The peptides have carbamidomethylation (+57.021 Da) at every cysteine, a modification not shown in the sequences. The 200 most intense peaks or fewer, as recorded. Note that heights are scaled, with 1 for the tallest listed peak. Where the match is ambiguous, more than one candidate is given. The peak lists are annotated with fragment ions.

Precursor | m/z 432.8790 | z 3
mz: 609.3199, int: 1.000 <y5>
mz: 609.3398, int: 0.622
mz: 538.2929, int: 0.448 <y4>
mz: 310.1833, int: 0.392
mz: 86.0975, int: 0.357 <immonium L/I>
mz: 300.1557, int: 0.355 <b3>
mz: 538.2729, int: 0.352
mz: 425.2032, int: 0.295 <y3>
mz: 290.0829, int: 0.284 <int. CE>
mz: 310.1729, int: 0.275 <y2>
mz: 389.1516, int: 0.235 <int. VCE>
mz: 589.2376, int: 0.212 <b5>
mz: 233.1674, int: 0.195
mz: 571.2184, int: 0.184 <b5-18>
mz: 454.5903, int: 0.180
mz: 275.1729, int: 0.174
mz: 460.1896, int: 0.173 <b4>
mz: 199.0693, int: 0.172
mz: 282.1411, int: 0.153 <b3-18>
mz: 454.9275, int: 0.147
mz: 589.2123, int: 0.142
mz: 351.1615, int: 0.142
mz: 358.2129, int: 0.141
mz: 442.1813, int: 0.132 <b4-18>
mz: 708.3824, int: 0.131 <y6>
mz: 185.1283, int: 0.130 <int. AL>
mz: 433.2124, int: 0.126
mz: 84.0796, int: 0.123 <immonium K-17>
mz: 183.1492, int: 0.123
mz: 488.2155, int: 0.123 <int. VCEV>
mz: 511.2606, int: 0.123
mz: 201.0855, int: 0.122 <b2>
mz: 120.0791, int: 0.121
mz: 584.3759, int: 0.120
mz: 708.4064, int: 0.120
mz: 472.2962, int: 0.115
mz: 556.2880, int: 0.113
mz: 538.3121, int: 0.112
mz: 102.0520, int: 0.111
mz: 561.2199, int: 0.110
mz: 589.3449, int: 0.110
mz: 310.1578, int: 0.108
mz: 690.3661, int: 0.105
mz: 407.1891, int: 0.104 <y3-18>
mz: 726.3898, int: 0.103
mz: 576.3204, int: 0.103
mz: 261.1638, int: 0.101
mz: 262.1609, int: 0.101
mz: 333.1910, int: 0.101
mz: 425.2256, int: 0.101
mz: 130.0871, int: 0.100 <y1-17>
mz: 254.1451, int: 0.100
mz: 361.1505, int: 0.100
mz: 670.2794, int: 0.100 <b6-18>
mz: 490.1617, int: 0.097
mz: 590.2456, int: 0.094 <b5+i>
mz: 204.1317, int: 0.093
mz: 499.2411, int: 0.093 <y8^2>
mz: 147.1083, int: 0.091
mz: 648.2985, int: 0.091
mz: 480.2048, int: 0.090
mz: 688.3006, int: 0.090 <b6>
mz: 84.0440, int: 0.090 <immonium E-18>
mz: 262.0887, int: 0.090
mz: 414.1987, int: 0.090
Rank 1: EAVCEVALDYK (confidence 99%)
Mods: only the fixed ones
Elemental formula: C56H89N13O20S
Error: +6.5 ppm
Intensity explained: 49%
Bonds covered: 8 of 10
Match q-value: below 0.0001
Protein match: Spectrin beta chain, non-erythrocytic 1 (SPTBN1, Q01082)
Taxon: Homo sapiens

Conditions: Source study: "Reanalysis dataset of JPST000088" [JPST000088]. The analysed material came from Homo sapiens. Proteolysis was carried out with trypsin. Acquisition was done on TripleTOF 5600.